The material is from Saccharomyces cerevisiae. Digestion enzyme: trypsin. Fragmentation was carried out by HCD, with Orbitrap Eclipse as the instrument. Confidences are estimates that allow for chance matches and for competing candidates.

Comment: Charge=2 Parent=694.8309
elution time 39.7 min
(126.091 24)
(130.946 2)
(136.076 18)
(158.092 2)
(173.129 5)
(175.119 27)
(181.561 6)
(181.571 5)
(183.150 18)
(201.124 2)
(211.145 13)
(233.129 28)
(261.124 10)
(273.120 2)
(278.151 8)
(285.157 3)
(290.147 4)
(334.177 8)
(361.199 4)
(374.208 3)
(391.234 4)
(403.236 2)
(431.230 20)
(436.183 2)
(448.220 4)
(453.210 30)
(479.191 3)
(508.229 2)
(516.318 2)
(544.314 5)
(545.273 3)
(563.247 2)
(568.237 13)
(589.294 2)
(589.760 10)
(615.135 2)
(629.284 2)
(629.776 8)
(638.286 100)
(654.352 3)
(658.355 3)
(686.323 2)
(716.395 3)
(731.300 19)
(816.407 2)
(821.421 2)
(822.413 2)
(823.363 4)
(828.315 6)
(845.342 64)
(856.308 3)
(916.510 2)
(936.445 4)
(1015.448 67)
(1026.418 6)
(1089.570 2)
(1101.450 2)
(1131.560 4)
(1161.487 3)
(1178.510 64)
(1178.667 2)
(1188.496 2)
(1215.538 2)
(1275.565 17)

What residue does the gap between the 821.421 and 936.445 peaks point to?
A residue mass of 115.027, that of aspartate (D), matches the observed gap of 115.024.

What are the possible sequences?
LPYK(ac)NYDYDR - 0.99

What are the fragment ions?
m/z 638.286: y9^2
m/z 1015.448: y7
m/z 1178.510: y8
m/z 845.342: y6
m/z 453.210: y3
m/z 233.129: internal PY-CO
m/z 175.119: y1
m/z 126.091: imm. K(ac)-NH3
m/z 431.230: internal PYK(ac)
m/z 731.300: y5
m/z 183.150: a2
m/z 136.076: imm. Y
m/z 1275.565: y9
m/z 568.237: y4
m/z 211.145: b2
m/z 261.124: internal PY
m/z 589.760: y8^2
m/z 334.177: internal YK(ac)
m/z 629.776: y9-NH3^2
m/z 828.315: y6-NH3
m/z 544.314: b4
m/z 823.363: internal PYK(ac)NYD
m/z 448.220: internal YK(ac)N
m/z 290.147: y2
m/z 936.445: b7
m/z 545.273: internal PYK(ac)N
m/z 285.157: internal K(ac)N
m/z 374.208: b3
m/z 1161.487: y8-NH3
m/z 658.355: b5
m/z 508.229: y7^2
m/z 273.120: y2-NH3
m/z 629.284: y9-H2O^2
m/z 436.183: y3-NH3
m/z 821.421: b6
m/z 516.318: a4
m/z 158.092: y1-NH3
m/z 563.247: internal K(ac)NYD

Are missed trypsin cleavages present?
Missed cleavages: none.

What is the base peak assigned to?
m/z 638.286 = y9^2; the last 9 residues (PYKNYDYDR), charge 2+.

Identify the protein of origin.
3-hydroxy-3-methylglutaryl-coenzyme A reductase 1 (HMG1, P12683), residues 667 to 676.

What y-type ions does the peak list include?
y1, y2, y3, y4, y5, y6, y7, y8 and y9.